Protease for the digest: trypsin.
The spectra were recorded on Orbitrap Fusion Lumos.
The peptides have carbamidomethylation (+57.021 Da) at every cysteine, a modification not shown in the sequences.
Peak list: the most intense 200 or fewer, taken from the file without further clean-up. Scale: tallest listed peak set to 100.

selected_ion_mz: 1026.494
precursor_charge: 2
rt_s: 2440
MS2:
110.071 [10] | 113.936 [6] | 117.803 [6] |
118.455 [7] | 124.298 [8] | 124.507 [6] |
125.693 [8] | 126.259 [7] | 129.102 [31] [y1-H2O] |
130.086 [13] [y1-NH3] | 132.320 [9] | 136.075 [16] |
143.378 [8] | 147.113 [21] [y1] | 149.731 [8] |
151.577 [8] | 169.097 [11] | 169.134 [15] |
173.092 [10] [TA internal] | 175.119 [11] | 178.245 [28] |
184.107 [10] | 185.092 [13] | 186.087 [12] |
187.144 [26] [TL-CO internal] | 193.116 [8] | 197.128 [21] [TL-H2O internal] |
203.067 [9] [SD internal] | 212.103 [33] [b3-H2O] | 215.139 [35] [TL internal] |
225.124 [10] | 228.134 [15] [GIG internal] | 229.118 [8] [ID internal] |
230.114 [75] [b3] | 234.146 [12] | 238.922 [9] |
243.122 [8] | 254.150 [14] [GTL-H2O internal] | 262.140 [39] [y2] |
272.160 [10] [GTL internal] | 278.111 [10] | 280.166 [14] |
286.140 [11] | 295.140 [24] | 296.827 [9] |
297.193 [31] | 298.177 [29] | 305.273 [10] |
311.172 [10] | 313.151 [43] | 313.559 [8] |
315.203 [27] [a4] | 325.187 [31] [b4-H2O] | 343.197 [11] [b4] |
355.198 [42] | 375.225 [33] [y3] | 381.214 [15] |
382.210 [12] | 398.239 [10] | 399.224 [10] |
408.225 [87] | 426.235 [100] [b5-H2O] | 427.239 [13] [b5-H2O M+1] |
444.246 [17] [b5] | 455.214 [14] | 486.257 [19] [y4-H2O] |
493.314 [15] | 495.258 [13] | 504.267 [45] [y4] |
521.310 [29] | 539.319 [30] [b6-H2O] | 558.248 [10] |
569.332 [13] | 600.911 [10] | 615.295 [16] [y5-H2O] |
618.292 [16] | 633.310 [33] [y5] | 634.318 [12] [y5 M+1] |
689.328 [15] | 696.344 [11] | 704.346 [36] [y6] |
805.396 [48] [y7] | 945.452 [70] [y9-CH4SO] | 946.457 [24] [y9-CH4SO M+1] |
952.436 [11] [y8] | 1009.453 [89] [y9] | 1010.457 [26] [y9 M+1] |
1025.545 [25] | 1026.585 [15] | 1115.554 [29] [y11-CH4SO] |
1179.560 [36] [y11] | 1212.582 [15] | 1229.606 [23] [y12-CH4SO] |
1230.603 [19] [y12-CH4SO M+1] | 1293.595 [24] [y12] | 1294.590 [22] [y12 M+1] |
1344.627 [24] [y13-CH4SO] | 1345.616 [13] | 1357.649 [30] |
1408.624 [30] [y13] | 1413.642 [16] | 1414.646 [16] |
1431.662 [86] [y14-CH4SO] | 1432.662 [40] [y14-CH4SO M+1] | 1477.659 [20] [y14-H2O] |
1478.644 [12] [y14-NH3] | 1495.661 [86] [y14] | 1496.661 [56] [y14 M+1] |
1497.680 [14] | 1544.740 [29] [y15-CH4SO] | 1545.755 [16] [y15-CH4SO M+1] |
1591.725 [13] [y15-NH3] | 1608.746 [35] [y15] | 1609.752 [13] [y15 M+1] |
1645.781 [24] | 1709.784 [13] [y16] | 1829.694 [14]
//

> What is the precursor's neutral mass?
In daltons, 2050.973, from (m/z − 1.00728) × 2.

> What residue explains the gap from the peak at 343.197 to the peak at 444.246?
Subtraction gives 101.049, which matches the residue mass of threonine (T) (101.048).

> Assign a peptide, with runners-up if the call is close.
AGTLTISDNGIGM[Oxidation]TAEEIDK - 99%

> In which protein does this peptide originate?
Chaperone protein HtpG (CTI18_12385, A0A2G8I880), residues 69 to 88 (shared; other genes: 7).

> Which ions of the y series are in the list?
y1, y2, y3, y4, y5, y6, y7, y8, y9, y11, y12, y13, y14, y15 and y16.

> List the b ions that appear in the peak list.
b3, b4 and b5.